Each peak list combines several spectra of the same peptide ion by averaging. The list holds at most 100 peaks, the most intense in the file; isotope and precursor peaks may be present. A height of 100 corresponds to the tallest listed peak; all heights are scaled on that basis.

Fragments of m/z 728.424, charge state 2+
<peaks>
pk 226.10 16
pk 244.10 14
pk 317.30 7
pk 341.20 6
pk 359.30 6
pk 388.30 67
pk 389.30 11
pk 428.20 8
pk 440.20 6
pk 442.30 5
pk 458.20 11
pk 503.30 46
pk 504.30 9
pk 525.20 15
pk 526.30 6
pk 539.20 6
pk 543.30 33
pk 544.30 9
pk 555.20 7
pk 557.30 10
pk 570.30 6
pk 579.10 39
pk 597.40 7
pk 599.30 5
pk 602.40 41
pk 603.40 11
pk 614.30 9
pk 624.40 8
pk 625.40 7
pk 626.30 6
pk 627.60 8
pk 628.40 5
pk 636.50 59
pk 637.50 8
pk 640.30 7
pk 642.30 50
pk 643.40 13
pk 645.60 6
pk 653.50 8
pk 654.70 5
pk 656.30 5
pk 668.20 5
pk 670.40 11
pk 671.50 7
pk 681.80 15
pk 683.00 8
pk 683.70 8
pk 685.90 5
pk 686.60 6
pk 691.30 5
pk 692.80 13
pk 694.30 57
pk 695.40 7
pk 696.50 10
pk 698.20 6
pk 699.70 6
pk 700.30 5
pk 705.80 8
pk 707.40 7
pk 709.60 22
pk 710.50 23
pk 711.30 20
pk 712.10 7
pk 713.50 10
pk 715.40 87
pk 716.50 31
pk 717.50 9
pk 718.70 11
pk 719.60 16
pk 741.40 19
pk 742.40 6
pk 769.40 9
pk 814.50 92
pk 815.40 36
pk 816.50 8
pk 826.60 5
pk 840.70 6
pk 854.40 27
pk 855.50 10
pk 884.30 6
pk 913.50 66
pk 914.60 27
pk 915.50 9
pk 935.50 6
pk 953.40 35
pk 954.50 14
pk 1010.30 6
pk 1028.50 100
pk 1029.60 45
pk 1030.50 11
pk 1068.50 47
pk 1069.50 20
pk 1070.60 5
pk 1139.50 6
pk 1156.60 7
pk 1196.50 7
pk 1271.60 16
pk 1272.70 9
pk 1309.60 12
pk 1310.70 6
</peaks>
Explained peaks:
y3+ +GLK: 317.30
y4+ +A: 388.30
y5+ +D: 503.30
y6+ +V: 602.40
y7+ +L: 715.40
y8+ +V: 814.50
y9+ +V: 913.50
y10+ +D: 1028.50
y11+ +K: 1156.60
y11++: 579.10
y12+ +D: 1271.60
y12++: 636.50
y13++ +I: 692.80
b4+: 428.20
b5+ +D: 543.30
b6+ +V: 642.30
b7+ +V: 741.40
b8+ +L: 854.40
b9+ +V: 953.40
b10+ +D: 1068.50
b12+ +AG: 1196.50
b13+ +L: 1309.60
b5-H2O+: 525.20
b6-H2O+: 624.40
b9-H2O+: 935.50
a6+: 614.30
precursor-H2O++: 719.60
y4+ isotope: 389.30
y5+ isotope: 504.30
b5+ isotope: 544.30
y6+ isotope: 603.40
b6+ isotope: 643.40
y7+ isotope: 716.50
b7+ isotope: 742.40
y8+ isotope: 815.40
b8+ isotope: 855.50
y9+ isotope: 914.60
b9+ isotope: 954.50
y10+ isotope: 1029.60
b10+ isotope: 1069.50
y12+ isotope: 1272.70
b13+ isotope: 1310.70
Peptide: AIDKDVVLVDAGLK, probability 99%
Source protein: Small ribosomal subunit protein bS1 (rpsA, P0AG67)
Location: 30-43
Protein's organism: Escherichia coli
Order taken from the database: none

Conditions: The sample comes from Escherichia coli. MS2 fragmentation method: CID. The fragment scans are low resolution (about ±0.5 m/z).